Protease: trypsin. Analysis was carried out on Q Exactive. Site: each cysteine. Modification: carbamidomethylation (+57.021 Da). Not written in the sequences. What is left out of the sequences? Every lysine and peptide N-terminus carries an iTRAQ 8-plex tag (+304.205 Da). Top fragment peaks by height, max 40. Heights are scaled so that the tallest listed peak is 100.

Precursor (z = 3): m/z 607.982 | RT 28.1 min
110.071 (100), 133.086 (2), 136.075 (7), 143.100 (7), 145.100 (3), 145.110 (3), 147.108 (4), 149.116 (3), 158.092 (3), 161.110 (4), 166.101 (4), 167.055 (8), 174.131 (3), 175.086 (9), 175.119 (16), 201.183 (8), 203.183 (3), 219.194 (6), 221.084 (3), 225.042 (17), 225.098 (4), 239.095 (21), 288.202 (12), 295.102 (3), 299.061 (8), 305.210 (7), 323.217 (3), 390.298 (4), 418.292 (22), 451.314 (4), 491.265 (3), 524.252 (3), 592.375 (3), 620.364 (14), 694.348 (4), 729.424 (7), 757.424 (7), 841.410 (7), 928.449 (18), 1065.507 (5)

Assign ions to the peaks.
175.12 = y1+ +R, 288.20 = y2+ +L, 694.35 = y5+ +YNE, 841.41 = y6+ +F, 928.45 = y7+ +S, 1065.51 = y8+ +H, 418.29 = b1+ +I, 620.36 = b2+ +W[Oxidation], 757.42 = b3+ +H, 491.27 = b5++ +HS, 158.09 = y1-NH3+, 524.25 = y8-H2O++, 390.30 = a1+, 592.38 = a2+, 729.42 = a3+, 225.10 = int(HS), 110.07 = imm. H, 136.08 = imm. Y, 305.21 = tag ion

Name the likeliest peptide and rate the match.
IW[Oxidation]HHSFYNELR
Assignment confidence: probable, 85%